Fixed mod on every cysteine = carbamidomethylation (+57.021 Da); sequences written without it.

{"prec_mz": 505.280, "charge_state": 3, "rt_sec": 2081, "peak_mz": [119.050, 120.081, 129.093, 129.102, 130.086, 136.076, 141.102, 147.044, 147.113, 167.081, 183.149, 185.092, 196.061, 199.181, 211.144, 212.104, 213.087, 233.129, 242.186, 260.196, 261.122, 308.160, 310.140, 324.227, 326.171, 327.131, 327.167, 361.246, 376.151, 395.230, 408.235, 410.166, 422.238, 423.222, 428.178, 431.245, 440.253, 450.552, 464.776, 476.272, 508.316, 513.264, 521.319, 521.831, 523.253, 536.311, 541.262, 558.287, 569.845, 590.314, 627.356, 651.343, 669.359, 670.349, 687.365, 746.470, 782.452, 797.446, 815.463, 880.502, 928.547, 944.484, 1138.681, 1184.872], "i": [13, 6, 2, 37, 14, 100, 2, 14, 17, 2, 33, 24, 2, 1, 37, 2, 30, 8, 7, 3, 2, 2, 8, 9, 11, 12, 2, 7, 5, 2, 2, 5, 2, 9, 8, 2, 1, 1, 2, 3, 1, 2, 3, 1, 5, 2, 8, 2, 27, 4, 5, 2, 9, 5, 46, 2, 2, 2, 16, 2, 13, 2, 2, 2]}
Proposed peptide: YPDPLIKPNDTIK - 99%
Mods: none
Intensity explained: 86%
Backbone bonds with an ion: 11 of 12
Precursor neutral mass: 1512.818 Da
Order not shown by the fragments: Y1-P2
Assignments: 147.113 -> y1 | 260.196 -> y2 | 361.246 -> y3 | 476.272 -> y4 | 590.314 -> y5 | 687.365 -> y6 | 815.463 -> y7 | 408.235 -> y7^2+ | 928.547 -> y8 | 464.776 -> y8^2+ | 521.319 -> y9^2+ | 1138.681 -> y10 | 569.845 -> y10^2+ | 627.356 -> y11^2+ | 261.122 -> b2 | 376.151 -> b3 | 129.102 -> y1-H2O | 130.086 -> y1-NH3 | 242.186 -> y2-H2O | 669.359 -> y6-H2O | 797.446 -> y7-H2O | 233.129 -> a2 | 183.149 -> internal PL-CO | 185.092 -> internal PD-CO | 211.144 -> internal PL | 212.104 -> internal PN | 213.087 -> internal PD | 310.140 -> internal PDP | 324.227 -> internal PLI | 326.171 -> internal DPL | 327.131 -> internal PND | 423.222 -> internal PDPL | 428.178 -> internal PNDT | 536.311 -> internal PDPLI | 541.262 -> internal PNDTI | 136.076 -> imm Y

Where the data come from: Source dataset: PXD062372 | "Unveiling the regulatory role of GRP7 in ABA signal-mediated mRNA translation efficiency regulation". The sample derives from Arabidopsis thaliana. Enzyme used for proteolysis: trypsin. Fragmentation: HCD.